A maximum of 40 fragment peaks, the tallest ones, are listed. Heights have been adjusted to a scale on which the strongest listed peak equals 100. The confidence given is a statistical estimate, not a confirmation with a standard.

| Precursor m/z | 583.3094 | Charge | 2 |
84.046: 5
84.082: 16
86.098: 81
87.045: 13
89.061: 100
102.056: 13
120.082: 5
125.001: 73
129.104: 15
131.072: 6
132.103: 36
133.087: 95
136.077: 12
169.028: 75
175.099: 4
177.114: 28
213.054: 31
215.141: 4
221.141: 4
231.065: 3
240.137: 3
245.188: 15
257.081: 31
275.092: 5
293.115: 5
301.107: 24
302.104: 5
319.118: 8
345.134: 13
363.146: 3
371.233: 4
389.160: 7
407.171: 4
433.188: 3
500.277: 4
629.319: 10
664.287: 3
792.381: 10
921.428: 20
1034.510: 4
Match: KEIEEYELL
Confidence in the match: high, 99%
Explained intensity: 29%
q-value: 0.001
Observed mass: 1164.604 Da
Interpreted peaks:
84.046: 5 <immonium E-H2O>
84.082: 16 <immonium K-NH3>
86.098: 81 <immonium L/I>
87.045: 13 <n/a>
89.061: 100 <n/a>
102.056: 13 <immonium E>
120.082: 5 <n/a>
125.001: 73 <n/a>
129.104: 15 <n/a>
131.072: 6 <n/a>
132.103: 36 <y_1>
133.087: 95 <n/a>
136.077: 12 <immonium Y>
169.028: 75 <n/a>
175.099: 4 <n/a>
177.114: 28 <n/a>
213.054: 31 <n/a>
215.141: 4 <n/a>
221.141: 4 <n/a>
231.065: 3 <n/a>
240.137: 3 <b_2-H2O>
245.188: 15 <y_2>
257.081: 31 <n/a>
275.092: 5 <n/a>
293.115: 5 <n/a>
301.107: 24 <n/a>
302.104: 5 <n/a>
319.118: 8 <n/a>
345.134: 13 <n/a>
363.146: 3 <n/a>
371.233: 4 <b_3>
389.160: 7 <n/a>
407.171: 4 <n/a>
433.188: 3 <n/a>
500.277: 4 <b_4>
629.319: 10 <b_5>
664.287: 3 <n/a>
792.381: 10 <b_6>
921.428: 20 <b_7>
1034.510: 4 <b_8>

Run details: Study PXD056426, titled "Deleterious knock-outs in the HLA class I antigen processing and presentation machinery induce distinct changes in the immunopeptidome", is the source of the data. The sample derives from Homo sapiens. Sample conditions: strain: HAP1; material: cultured cells; extract: HLA class I immunopeptides (W6/32 immunoprecipitation). Digestion enzyme: none used. Acquired on Q Exactive HF with HCD.